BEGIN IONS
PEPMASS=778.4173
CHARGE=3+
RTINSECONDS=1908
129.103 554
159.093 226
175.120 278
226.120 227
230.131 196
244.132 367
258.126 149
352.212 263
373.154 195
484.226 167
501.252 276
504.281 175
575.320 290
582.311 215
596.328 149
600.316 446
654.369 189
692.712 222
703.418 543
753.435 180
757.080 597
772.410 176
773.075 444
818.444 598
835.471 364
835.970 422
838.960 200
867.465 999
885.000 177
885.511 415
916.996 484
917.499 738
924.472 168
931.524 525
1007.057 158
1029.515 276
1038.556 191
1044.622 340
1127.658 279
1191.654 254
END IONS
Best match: WADKVGGDISIM[Oxidation]LLDKASLER (0.99)
Formula: C102H169N27O33S
Precursor error: +8.7 ppm
Bonds covered: 14 of 20
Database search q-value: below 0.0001
Annotation:
m/z 159.09: imm W
m/z 175.12: y1
m/z 230.13: a2
m/z 244.13: y4-NH3++
m/z 258.13: b2
m/z 352.21: y6++
m/z 373.15: b3
m/z 484.23: b4-NH3
m/z 501.25: b4
m/z 504.28: y4
m/z 575.32: y5
m/z 582.31: b5-H2O
m/z 596.33: y10++
m/z 600.32: b5
m/z 654.37: y18+++
m/z 692.71: y19+++
m/z 703.42: y6
m/z 757.08: precursor-CH4SO+++
m/z 772.41: precursor-H2O+++
m/z 818.44: y7
m/z 835.47: y16-CH4SO++
m/z 835.97: y16-CH4SO++ isotope
m/z 838.96: y15++
m/z 867.47: y16++
m/z 885.00: y17-CH4SO++
m/z 917.00: y17++
m/z 917.50: y17++ isotope
m/z 924.47: b9-H2O
m/z 931.52: y8
m/z 1029.52: b10
m/z 1038.56: y19++
m/z 1044.62: y9
m/z 1127.66: y10-CH4SO
m/z 1191.65: y10

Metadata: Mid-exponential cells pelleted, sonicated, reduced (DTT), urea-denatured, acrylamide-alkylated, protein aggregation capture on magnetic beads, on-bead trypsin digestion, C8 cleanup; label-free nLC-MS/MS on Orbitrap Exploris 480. Sample conditions: material: cells; genotype: wild type; treatment: electron donor: ethanol; dose: 20 mM; medium: sulfate basal medium with cobalt and vitamin B12; time: mid-exponential phase. The proteins were cleaved with trypsin. Data were collected with HCD fragmentation on Orbitrap Exploris 480.